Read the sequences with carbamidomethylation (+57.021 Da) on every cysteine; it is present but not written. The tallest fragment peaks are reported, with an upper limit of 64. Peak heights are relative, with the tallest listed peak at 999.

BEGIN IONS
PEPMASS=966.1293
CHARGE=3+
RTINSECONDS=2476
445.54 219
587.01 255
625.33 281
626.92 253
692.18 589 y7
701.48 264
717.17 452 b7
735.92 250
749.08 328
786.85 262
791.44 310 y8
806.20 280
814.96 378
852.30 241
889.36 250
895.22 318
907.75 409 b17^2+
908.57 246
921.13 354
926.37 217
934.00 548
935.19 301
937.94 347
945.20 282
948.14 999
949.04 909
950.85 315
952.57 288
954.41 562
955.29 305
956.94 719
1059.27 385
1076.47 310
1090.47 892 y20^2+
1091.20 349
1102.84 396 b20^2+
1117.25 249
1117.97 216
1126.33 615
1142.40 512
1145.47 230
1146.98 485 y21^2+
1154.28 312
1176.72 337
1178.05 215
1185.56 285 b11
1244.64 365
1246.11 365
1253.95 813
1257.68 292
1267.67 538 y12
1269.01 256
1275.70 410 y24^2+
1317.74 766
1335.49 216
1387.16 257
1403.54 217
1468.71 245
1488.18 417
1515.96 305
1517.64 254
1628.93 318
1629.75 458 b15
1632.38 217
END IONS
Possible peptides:
- QAFAGELPANWDSELPSYEVGSSQASR (prob. 0.90)
PTMs: none
Elemental formula: C126H186N34O45
Calculated monoisotopic mass: 2895.3311 Da
Precursor error: +12.1 ppm
Intensity explained: 22%
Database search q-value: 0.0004
Protein match: Transketolase (C8U37_11147, A0A2T5IJH5)
Location: 331-357
Species: Trichococcus patagoniensis
Order not shown by the fragments: Q1-F3, A4-E6, P8-W11, D12-L15, P16-S17, Y18-E19, G21-R27

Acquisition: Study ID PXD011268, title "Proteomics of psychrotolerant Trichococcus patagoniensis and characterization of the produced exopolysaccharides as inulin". Source organism: Trichococcus patagoniensis. Recorded for this sample: strain: DSM 18806T; material: cells; treatment: growth at 0 °C; extract: French press lysate, in-gel tryptic digest; fraction: gel slice b. Proteins were digested with trypsin. Fragment spectra were generated by CID and measured on LTQ Orbitrap. MS2 resolution: low (0.5 m/z tolerance).